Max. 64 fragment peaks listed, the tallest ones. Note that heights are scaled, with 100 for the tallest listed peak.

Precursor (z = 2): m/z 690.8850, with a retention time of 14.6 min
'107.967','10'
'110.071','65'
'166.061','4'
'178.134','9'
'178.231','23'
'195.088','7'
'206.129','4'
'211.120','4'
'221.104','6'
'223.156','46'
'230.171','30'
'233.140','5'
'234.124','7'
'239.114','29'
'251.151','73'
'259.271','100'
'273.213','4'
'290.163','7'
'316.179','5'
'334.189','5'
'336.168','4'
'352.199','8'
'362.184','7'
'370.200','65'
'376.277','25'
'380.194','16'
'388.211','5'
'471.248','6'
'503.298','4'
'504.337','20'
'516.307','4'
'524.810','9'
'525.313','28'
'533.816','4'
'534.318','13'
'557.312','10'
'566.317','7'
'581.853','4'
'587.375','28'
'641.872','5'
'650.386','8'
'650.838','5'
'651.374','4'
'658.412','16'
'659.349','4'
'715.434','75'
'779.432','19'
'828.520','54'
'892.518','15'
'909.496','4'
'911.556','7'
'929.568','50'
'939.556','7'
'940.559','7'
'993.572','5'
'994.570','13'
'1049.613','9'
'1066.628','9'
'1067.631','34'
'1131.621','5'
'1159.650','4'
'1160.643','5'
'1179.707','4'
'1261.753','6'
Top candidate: HLHTLGAM[+15.9949]QK[+229.1629]
Estimated confidence: 99%
Mods: oxidation on M8 and a TMT 6/10/11-plex tag on K10 | Elemental formula: C57[13C]4H102N17[15N]O16S | Intensity explained: 59% | Backbone bonds with an ion: 7 of 9 | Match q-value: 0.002 | Protein match: Spore coat protein SA (cotSA, P46915)
Peak annotations: Imm-H (110.071); a(2) (223.156); whole tag (230.171); b(2)-18 (233.140); b(2) (251.151); int LHT-18 (334.189); int LHT (352.199); b(3)-18 (370.200); y(1) (376.277); b(3) (388.211); b(4)-18 (471.248); y(2) (504.337); y(3)-64 (587.375); y(3) (651.374); y(4)-64 (658.412); y(5)-64 (715.434); y(5) (779.432); y(6)-64 (828.520); y(6) (892.518); y(7)-64 (929.568); y(7) (993.572); y(8)-64 (1066.628); y(9)-64 (1179.707)

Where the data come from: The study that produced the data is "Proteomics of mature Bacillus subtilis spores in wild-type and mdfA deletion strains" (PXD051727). Sample: Bacillus subtilis PY79. The sample: strain: PY79; material: mature spores; extract: high pH reversed-phase peptide fraction; fraction: 4. Proteolytic enzyme: trypsin. Spectra from Orbitrap Fusion.